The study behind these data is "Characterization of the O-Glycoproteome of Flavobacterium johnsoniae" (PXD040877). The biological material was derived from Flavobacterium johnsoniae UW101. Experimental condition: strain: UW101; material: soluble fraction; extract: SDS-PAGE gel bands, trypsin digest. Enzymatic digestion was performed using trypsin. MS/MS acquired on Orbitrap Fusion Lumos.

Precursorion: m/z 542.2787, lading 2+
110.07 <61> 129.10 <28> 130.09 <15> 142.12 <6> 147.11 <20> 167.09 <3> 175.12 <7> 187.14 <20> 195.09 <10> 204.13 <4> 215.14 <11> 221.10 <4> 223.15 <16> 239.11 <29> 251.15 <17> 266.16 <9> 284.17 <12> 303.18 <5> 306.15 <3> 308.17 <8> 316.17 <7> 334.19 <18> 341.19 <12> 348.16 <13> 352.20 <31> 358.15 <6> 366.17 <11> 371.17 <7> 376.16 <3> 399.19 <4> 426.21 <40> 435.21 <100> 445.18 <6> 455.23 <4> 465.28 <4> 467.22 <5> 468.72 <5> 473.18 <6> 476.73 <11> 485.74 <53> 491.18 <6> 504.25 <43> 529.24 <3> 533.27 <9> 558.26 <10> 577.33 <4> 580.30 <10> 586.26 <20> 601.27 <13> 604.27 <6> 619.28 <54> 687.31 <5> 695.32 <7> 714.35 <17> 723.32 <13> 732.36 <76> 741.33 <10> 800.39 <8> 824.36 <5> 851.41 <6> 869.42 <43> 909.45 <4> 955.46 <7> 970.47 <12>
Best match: ITHIDYGHK 0.99
Modifications: none
Molecular formula: C49H74N14O14
Precursor mass error: -7.4 ppm
Matched intensity: 82%
Protein's organism: Flavobacterium johnsoniae
Measured neutral mass: 1082.543 Da
Residues the ladder does not order: none
Annotation:
147.11,y1
284.17,y2
341.19,y3
504.25,y4
619.28,y5
732.36,y6
869.42,y7
435.21,y7++
970.47,y8
485.74,y8++
215.14,b2
352.20,b3
465.28,b4
580.30,b5
800.39,b7
129.10,y1-H2O
130.09,y1-NH3
266.16,y2-H2O
601.27,y5-H2O
714.35,y6-H2O
851.41,y7-H2O
426.21,y7-H2O++
476.73,y8-H2O++
334.19,b3-H2O
187.14,a2
533.27,precursor-H2O++
167.09,GH-CO internal
195.09,GH internal
221.10,TH-H2O internal
223.15,HI-CO internal
239.11,TH internal
251.15,HI internal
358.15,YGH internal
366.17,HID internal
467.22,THID internal
473.18,DYGH internal
529.24,HIDY internal
110.07,Imm-H